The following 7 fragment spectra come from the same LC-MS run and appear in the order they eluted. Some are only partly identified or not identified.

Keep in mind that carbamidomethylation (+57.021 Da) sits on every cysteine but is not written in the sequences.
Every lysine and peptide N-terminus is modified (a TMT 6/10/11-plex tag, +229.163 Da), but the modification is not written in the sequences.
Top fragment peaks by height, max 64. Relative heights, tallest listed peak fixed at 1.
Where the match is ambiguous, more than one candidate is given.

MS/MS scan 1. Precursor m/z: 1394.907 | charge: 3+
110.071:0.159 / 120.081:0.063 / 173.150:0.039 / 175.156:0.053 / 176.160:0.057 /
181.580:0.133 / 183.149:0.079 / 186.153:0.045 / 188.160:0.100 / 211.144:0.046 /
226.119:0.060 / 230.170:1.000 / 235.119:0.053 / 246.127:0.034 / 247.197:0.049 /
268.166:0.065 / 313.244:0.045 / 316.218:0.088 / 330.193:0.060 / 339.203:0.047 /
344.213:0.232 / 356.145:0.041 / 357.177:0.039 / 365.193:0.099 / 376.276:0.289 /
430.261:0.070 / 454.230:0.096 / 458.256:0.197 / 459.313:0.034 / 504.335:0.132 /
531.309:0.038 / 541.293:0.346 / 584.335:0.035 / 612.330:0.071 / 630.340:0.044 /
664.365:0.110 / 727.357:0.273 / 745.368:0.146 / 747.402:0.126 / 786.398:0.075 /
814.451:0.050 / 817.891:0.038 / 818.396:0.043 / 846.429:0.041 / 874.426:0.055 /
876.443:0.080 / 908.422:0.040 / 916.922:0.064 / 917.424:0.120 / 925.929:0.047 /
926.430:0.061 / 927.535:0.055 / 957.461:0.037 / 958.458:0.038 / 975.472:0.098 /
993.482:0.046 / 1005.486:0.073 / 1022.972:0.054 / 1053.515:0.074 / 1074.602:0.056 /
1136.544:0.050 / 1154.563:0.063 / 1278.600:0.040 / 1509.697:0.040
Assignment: NNTADFT(+79.97)PQRYDT(+79.97)DQT(+79.97)INFECIEEM(+15.99)CQK (about even); or NNTADFTPQRY(+79.97)DT(+79.97)DQT(+79.97)INFECIEEM(+15.99)CQK (less likely); or NNTADFT(+79.97)PQRY(+79.97)DT(+79.97)DQTINFECIEEM(+15.99)CQK (less likely); or NNTADFT(+79.97)PQRY(+79.97)DTDQT(+79.97)INFECIEEM(+15.99)CQK (less likely)
Localization is not certain.
Ion assignments for the first candidate: 230.170 [cleaved tag], 541.293 [b3-H2O+], 376.276 [y1+], 727.357 [b5-H2O+], 344.213 [b1+], 458.256 [b2+], 745.368 [b5+], 504.335 [y2+], 747.402 [y4-CH4SO+], 664.365 [y3+], 975.472 [b7-H3PO4+], 316.218 [a1+], 876.443 [y5-CH4SO+], 1005.486 [y6-CH4SO+], 612.330 [b4-H2O+], 430.261 [a2+], 120.081 [imm F], 874.426 [b6-H2O+], 630.340 [b4+], 818.396 [b12-H3PO4++ 13C], 1278.600 [y8-CH4SO+], 531.309 [a3+], 817.891 [b12-H3PO4++]

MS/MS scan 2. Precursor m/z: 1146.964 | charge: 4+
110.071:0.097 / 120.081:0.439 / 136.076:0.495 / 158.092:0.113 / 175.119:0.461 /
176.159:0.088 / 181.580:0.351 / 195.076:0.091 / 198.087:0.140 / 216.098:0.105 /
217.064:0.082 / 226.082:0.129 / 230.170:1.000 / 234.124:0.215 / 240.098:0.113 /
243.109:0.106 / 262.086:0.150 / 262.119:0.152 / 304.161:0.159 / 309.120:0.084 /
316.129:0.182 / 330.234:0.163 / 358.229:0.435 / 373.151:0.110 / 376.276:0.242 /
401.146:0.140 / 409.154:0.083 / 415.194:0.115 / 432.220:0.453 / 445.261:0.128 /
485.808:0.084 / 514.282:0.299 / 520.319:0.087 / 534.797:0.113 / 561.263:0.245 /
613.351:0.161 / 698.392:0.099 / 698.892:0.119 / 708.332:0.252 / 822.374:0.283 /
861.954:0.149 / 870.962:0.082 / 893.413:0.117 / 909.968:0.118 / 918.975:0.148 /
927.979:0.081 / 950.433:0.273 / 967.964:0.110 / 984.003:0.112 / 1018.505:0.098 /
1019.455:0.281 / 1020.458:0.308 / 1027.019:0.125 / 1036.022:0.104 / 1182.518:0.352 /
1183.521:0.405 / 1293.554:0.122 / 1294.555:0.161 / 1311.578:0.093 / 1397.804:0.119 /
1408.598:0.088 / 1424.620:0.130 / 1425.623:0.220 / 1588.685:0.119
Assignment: QSS(+79.97)VKSQNNAS(+79.97)GENFS(+79.97)QM(+15.99)NFYNQYS(+79.97)GANFEQER (less likely); or QSS(+79.97)VKS(+79.97)QNNAS(+79.97)GENFSQM(+15.99)NFYNQYS(+79.97)GANFEQER (less likely); or QSS(+79.97)VKS(+79.97)QNNASGENFS(+79.97)QM(+15.99)NFYNQYS(+79.97)GANFEQER (less likely); or QSS(+79.97)VKSQNNAS(+79.97)GENFSQM(+15.99)NFY(+79.97)NQYS(+79.97)GANFEQER (less likely)
Localization is not certain.
Ion assignments for the first candidate: 230.170 [cleaved tag], 136.076 [imm Y], 175.119 [y1+], 432.220 [y3+], 120.081 [imm F], 358.229 [b1+], 1183.521 [y10-H3PO4+ 13C], 1182.518 [y10-H3PO4+], 1020.458 [y9-H3PO4+ 13C], 514.282 [b3-H3PO4+], 822.374 [y6+], 1019.455 [y9-H3PO4+], 950.433 [y8+], 708.332 [y5+], 561.263 [y4+], 1425.623 [y12-H3PO4+ 13C], 234.124 [internal-NF-CO], 330.234 [a1+], 613.351 [b4-H3PO4+], 304.161 [y2+], 262.119 [internal-NF], 262.086 [internal-M(+15.99)N], 198.087 [internal-SQ-H2O], 1424.620 [y12-H3PO4+], 445.261 [b2+], 893.413 [y7+], 415.194 [y3-NH3+], 158.092 [y1-NH3+], 534.797 [b5++], 243.109 [internal-QN], 216.098 [internal-SQ], 485.808 [b5-H3PO4++], 409.154 [internal-M(+15.99)NF]

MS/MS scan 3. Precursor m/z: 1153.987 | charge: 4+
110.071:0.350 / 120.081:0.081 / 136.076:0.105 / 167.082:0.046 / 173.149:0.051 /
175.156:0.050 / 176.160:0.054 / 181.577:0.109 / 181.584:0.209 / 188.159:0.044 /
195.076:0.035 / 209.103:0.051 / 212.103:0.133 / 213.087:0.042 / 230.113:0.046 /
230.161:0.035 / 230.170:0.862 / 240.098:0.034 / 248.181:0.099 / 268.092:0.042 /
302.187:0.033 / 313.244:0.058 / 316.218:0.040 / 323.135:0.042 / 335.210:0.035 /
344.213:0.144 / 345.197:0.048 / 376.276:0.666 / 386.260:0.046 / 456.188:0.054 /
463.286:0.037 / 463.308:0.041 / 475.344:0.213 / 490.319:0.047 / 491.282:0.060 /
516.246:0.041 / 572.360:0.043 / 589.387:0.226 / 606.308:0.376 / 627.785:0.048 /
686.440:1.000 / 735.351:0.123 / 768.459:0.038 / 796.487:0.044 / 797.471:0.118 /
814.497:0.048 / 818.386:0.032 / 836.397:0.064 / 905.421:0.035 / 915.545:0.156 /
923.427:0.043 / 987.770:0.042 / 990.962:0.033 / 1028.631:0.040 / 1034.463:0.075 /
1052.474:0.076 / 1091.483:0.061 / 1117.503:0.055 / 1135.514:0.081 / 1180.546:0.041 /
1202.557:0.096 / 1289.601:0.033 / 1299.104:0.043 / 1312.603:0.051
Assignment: NFDETSET(+79.97)HAES(+79.97)ATRPFGVDGY(+79.97)SSES(+79.97)FSITQPNVK (less likely); or NFDETSET(+79.97)HAES(+79.97)ATRPFGVDGY(+79.97)S(+79.97)SESFSITQPNVK (less likely); or NFDETSET(+79.97)HAES(+79.97)ATRPFGVDGY(+79.97)SS(+79.97)ESFSITQPNVK (less likely); or NFDETSET(+79.97)HAES(+79.97)ATRPFGVDGY(+79.97)SSESFS(+79.97)ITQPNVK (less likely)
Localization is not certain.
Ion assignments for the first candidate: 686.440 [y4+], 230.170 [cleaved tag], 376.276 [y1+], 606.308 [b3+], 110.071 [imm H], 589.387 [y3+], 475.344 [y2+], 915.545 [y6+], 344.213 [b1+], 212.103 [internal-PN], 735.351 [b4+], 797.471 [y5-NH3+], 136.076 [imm Y], 1135.514 [b8-H3PO4+], 120.081 [imm F], 1052.474 [b7+], 1034.463 [b7-H2O+], 836.397 [b5+], 491.282 [b2+], 209.103 [internal-HA], 814.497 [y5+], 230.113 [internal-TQ], 572.360 [y3-NH3+], 923.427 [b6+], 516.246 [internal-PFGVD], 316.218 [a1+], 1028.631 [y7+], 463.286 [a2+], 335.210 [y4-NH3++], 905.421 [b6-H2O+], 818.386 [b5-H2O+]

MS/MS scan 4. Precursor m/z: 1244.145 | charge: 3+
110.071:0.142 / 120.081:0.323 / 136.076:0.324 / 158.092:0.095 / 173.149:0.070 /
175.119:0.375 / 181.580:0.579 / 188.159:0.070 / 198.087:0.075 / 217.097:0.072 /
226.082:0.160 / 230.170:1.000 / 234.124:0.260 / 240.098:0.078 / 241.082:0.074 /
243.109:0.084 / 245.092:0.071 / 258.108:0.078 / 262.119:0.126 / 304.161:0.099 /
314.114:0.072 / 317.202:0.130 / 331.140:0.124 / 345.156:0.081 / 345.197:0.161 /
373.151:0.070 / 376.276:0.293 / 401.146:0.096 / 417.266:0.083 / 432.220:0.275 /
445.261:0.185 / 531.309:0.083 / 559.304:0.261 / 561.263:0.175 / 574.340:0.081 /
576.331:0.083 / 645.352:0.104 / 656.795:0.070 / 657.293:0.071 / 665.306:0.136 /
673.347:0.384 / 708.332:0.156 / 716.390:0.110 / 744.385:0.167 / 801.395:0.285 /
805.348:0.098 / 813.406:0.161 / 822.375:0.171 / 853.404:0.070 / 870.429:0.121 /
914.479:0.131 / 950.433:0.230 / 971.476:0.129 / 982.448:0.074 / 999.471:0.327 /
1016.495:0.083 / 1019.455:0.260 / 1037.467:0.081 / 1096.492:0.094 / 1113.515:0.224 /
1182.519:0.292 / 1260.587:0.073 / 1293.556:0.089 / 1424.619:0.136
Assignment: SQNNAS(+79.97)GENFS(+79.97)QMNFYNQYS(+79.97)GANFEQER (about even); or SQNNAS(+79.97)GENFSQMNFY(+79.97)NQYS(+79.97)GANFEQER (about even)
Localization is not certain.
Ion assignments for the first candidate: 230.170 [cleaved tag], 673.347 [b4+], 175.119 [y1+], 999.471 [b8-H3PO4+], 136.076 [imm Y], 120.081 [imm F], 1182.519 [y10-H3PO4+], 432.220 [y3+], 559.304 [b3+], 234.124 [internal-NF-CO], 1019.455 [y9-H3PO4+], 950.433 [y8+], 1113.515 [b9-H3PO4+], 445.261 [b2+], 561.263 [y4+], 822.375 [y6+], 744.385 [b5+], 813.406 [b6-H3PO4+], 708.332 [y5+], 1424.619 [y12-H3PO4+], 317.202 [b1+], 262.119 [internal-NF], 870.429 [b7-H3PO4+], 716.390 [a5+], 645.352 [a4+], 304.161 [y2+], 805.348 [y6-NH3+], 158.092 [y1-NH3+], 243.109 [internal-QN], 417.266 [a2+], 531.309 [a3+], 240.098 [internal-EQ-H2O], 258.108 [internal-EQ], 1260.587 [b10-H3PO4+]

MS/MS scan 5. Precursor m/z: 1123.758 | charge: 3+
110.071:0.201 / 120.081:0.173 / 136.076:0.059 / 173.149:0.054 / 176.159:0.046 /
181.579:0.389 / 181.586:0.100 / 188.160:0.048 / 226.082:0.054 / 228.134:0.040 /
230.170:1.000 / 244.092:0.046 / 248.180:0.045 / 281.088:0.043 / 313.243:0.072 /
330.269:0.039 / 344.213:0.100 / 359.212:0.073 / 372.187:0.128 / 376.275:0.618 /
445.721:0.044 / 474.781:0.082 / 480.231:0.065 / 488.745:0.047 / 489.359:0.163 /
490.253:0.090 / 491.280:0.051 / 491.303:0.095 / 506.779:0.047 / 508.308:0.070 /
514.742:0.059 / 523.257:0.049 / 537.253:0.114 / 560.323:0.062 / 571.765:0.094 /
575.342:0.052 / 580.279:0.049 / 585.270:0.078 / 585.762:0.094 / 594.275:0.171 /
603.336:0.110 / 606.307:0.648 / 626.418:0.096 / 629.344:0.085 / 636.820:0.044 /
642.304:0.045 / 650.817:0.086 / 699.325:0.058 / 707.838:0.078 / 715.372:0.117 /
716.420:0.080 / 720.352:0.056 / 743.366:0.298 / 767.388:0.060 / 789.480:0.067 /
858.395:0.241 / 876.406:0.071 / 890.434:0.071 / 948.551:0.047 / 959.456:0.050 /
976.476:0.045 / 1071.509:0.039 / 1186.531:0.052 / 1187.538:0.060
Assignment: NFDHFS(+79.97)NNLNEFTDNVS(+79.97)S(+79.97)CS(+79.97)DK (about even); or NFDHFS(+79.97)NNLNEFT(+79.97)DNVSS(+79.97)CS(+79.97)DK (less likely); or NFDHFS(+79.97)NNLNEFT(+79.97)DNVS(+79.97)SCS(+79.97)DK (less likely)
Localization is not certain.
Ion assignments for the first candidate: 230.170 [cleaved tag], 606.307 [b3+], 376.275 [y1+], 743.366 [b4+], 110.071 [imm H], 120.081 [imm F], 594.275 [b8-H3PO4++], 372.187 [b4++], 715.372 [a4+], 537.253 [b7-H3PO4++], 344.213 [b1+], 491.303 [y2+], 650.817 [b9-H3PO4++], 707.838 [b10-H3PO4++], 890.434 [b5+], 480.231 [b6-H3PO4++], 560.323 [y3-H3PO4+], 1187.538 [b8-H3PO4+], 720.352 [y4-H3PO4+], 226.082 [internal-NE-H2O], 491.280 [b2+], 959.456 [b6-H3PO4+], 244.092 [internal-NE], 445.721 [b5++], 228.134 [internal-NL]

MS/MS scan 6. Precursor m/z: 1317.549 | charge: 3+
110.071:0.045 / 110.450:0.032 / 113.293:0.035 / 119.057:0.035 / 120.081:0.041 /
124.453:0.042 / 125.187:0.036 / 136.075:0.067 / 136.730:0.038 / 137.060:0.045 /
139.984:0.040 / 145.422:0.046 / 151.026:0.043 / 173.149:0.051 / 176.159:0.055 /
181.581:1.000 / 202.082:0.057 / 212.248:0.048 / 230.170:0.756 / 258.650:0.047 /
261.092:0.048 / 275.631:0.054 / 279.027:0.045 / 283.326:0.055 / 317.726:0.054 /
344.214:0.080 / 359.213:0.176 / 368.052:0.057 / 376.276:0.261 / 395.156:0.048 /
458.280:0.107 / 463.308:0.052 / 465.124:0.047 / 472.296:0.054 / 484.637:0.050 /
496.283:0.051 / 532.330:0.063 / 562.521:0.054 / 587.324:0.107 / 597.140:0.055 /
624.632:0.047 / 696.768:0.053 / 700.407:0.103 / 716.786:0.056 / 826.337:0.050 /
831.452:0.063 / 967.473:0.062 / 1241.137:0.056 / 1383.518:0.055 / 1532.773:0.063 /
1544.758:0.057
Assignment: EVELMET(+79.97)IENLSDDIGSNNFSY(+79.97)DSNDS(+79.97)SK (less likely); or EVELMET(+79.97)IENLSDDIGSNNFSYDS(+79.97)NDS(+79.97)SK (less likely); or EVELMET(+79.97)IENLSDDIGSNNFS(+79.97)YDSNDS(+79.97)SK (less likely); or EVELMET(+79.97)IENLS(+79.97)DDIGSNNFSYDSNDS(+79.97)SK (less likely)
Localization is not certain.
Ion assignments for the first candidate: 230.170 [cleaved tag], 376.276 [y1+], 359.213 [b1+], 458.280 [b2+], 587.324 [b3+], 700.407 [b4+], 136.075 [imm Y], 831.452 [b5+], 532.330 [y3-H3PO4+], 463.308 [y2+], 120.081 [imm F]

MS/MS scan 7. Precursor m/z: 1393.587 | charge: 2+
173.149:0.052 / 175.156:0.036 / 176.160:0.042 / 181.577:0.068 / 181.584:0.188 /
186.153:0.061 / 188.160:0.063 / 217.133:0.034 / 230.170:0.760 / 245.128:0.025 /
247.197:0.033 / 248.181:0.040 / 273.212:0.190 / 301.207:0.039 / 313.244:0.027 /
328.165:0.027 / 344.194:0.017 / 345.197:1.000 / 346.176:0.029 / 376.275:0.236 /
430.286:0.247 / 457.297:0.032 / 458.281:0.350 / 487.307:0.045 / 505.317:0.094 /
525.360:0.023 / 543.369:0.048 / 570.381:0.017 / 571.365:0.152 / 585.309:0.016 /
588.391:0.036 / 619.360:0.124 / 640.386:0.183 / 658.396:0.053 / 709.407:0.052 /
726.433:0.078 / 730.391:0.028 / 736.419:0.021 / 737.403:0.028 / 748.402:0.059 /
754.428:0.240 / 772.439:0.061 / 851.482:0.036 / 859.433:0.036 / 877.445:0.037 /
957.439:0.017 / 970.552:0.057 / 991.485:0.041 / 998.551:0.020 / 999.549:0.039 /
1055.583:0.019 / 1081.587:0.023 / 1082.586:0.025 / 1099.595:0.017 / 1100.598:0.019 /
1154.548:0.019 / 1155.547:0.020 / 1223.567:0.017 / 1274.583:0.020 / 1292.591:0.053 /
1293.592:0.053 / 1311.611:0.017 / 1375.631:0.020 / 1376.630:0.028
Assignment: DILSNPFT(+79.97)TS(+79.97)S(+79.97)YNEENEK (less likely); or DILSNPFT(+79.97)T(+79.97)SS(+79.97)YNEENEK (less likely); or DILSNPFTT(+79.97)S(+79.97)S(+79.97)YNEENEK (less likely); or DILSNPFT(+79.97)T(+79.97)S(+79.97)SYNEENEK (less likely)
Localization is not certain.
Ion assignments for the first candidate: 345.197 [b1+], 230.170 [cleaved tag], 458.281 [b2+], 430.286 [a2+], 754.428 [b5-H2O+], 376.275 [y1+], 640.386 [b4-H2O+], 571.365 [b3+], 619.360 [y3+], 505.317 [y2+], 772.439 [b5+], 748.402 [y4+], 658.396 [b4+], 543.369 [a3+], 487.307 [y2-H2O+], 991.485 [y6+], 877.445 [y5+], 859.433 [y5-H2O+], 851.482 [b6-H2O+], 217.133 [internal-PF-CO], 730.391 [y4-H2O+], 245.128 [internal-PF], 1155.547 [y7+ 13C], 998.551 [b7-H2O+], 1154.548 [y7+], 1100.598 [b8-H3PO4+ 13C], 1223.567 [y8-H3PO4+], 1099.595 [b8-H3PO4+]

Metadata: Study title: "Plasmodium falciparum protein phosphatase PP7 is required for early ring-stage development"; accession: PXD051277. The specimen is from Plasmodium falciparum 3D7. Conditions of this sample: strain: 3D7 DiCre PP7-HA:loxP; material: schizonts (saponin-lysed parasite pellet); medium: RPMI 1640 with Albumax II in human erythrocytes; extract: SMOAC phosphopeptide enrichment, basic reversed-phase fractionation; tmt channels: vehicle (DMSO) vs rapamycin-induced PP7 disruption, 5 each; fraction: fraction 4. Digestion: trypsin. Which instrument and fragmentation? Orbitrap Eclipse and HCD.